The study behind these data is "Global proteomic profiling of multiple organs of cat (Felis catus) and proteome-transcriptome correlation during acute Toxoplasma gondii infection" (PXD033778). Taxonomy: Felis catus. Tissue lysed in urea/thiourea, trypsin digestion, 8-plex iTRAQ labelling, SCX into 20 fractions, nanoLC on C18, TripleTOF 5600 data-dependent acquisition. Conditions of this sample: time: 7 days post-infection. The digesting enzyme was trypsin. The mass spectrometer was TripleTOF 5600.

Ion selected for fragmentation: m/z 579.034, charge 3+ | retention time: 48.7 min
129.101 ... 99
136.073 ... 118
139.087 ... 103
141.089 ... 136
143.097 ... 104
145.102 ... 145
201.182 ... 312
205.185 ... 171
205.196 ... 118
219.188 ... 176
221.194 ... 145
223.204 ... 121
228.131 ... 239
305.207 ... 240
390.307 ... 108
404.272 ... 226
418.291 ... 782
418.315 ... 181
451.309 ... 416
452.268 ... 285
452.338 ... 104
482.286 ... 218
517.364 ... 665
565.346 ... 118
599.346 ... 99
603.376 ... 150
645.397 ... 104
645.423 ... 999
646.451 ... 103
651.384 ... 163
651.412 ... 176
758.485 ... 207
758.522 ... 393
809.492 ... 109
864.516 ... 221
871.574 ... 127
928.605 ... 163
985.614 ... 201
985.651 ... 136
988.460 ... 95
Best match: (+304.21)-LVQLLGGVAEK(+304.21)
Estimated confidence: firm
Next best: none
PTMs: an iTRAQ 8-plex tag on the N-terminus and an iTRAQ 8-plex tag on K11
Theoretical neutral mass: 1734.0865 Da
Source protein: Phosphatidylinositol-4-phosphate 3-kinase (PIK3C2A, A0ABI7XQD8)
Protein's organism: Felis catus
Measured neutral mass: 1734.080 Da
Residues whose order the peaks leave open: V8-E10
Peak identities:
a_1 390.31
b_1 418.29
y_1 451.31
b_2 517.36
b_3 645.42
b_4 758.52
y_6 864.52
b_6 928.61
b_7 985.65